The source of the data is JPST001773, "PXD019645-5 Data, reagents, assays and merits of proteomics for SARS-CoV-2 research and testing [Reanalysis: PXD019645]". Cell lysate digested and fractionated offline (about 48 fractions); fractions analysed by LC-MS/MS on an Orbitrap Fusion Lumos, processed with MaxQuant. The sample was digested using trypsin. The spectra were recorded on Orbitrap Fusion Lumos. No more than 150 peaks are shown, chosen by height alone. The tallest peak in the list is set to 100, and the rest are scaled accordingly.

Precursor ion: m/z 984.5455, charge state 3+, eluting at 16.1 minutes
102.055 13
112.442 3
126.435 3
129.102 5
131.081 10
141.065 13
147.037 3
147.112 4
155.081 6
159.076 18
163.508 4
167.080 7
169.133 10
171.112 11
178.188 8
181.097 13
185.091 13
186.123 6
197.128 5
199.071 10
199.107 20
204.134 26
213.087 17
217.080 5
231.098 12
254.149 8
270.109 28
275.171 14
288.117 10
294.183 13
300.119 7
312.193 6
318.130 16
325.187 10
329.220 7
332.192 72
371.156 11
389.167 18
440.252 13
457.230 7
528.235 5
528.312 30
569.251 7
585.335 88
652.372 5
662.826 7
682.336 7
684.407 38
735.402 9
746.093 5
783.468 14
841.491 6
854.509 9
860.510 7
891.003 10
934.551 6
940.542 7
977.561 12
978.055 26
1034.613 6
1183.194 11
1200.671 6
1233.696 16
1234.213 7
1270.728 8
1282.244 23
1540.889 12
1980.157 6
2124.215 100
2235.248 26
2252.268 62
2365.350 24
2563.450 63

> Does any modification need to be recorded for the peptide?
No, none.

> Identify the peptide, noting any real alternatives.
  ASETPTLQGLSFTVRPGELLAVVGPVGAGK | 99%

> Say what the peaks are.
immonium E at 102.06 | y1-H2O at 129.10 | a2 at 131.08 | b2-H2O at 141.07 | y1 at 147.11 | internal PG at 155.08 | b2 at 159.08 | internal PV-CO at 169.13 | internal GL at 171.11 | internal TP-H2O at 181.10 | y2-H2O at 186.12 | internal PV at 197.13 | internal SE-H2O at 199.07 | internal TP at 199.11 | y2 at 204.13 | internal ET-H2O at 213.09 | internal SE at 217.08 | internal ET at 231.10 | internal VGP at 254.15 | b3-H2O at 270.11 | y3 at 275.17 | b3 at 288.12 | internal PTL-H2O at 294.18 | internal SET-H2O at 300.12 | internal PTL at 312.19 | internal SET at 318.13 | internal PVGA at 325.19 | y4 at 332.19 | b4-H2O at 371.16 | b4 at 389.17 | internal PTLQ at 440.25 | y6 at 528.31 | b6-H2O at 569.25 | y7 at 585.34 | b7-H2O at 682.34 | y8 at 684.41 | y9 at 783.47 | y10 at 854.51 | y18++ at 860.51 | y20++ at 977.56 | y20++ M+1 at 978.06 | y24++ at 1183.19 | y25++ at 1233.70 | y26++ at 1282.24 | y22 at 2124.22 | y23-NH3 at 2235.25 | y23 at 2252.27 | y24 at 2365.35 | y26 at 2563.45

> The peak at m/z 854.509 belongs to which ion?
You are looking at y10 at m/z 854.509, which corresponds to the last 10 residues (AVVGPVGAGK), charge 1+.

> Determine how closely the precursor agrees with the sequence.
The m/z should be 984.5449 in theory, so the error is +0.6 ppm.

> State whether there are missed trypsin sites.
It has none.

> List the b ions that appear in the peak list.
b2, b3 and b4.